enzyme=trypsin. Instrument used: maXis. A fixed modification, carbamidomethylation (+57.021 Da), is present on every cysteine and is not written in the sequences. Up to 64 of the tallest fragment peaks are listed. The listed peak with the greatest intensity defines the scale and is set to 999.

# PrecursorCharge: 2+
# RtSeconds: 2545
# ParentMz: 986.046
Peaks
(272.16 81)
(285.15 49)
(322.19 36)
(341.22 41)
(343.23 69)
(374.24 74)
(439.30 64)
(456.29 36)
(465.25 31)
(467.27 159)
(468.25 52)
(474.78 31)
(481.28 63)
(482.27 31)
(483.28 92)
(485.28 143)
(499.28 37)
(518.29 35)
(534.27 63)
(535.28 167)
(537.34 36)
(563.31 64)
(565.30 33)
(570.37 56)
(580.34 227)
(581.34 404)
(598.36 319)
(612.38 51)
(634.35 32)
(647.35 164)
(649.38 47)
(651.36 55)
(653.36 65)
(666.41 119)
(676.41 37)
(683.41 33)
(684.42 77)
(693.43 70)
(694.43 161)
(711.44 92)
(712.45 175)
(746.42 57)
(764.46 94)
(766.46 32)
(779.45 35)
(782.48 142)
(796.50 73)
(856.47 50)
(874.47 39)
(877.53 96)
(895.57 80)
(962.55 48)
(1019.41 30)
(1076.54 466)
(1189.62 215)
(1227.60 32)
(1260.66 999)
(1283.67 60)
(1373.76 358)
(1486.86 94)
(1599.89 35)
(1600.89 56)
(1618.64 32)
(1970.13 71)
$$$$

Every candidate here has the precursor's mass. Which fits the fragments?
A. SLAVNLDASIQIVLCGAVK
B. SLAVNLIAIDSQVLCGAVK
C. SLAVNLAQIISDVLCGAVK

B - SLAVNLIAIDSQVLCGAVK.

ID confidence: 90%
Labelled peaks:
mz,ion
272.16,b3+
285.15,internal AVN
341.22,internal NLI
374.24,y4+
467.27,b5-H2O+
468.25,b5-NH3+
485.28,b5+
534.27,y5+
580.34,b6-H2O+
581.34,b6-NH3+
598.36,b6+
647.35,y6+
693.43,b7-H2O+
711.44,b7+
746.42,y7+
764.46,b8-H2O+
782.48,b8+
874.47,y8+
877.53,b9-H2O+
895.57,b9+
1076.54,y10+
1189.62,y11+
1260.66,y12+
1373.76,y13+
1600.89,y15+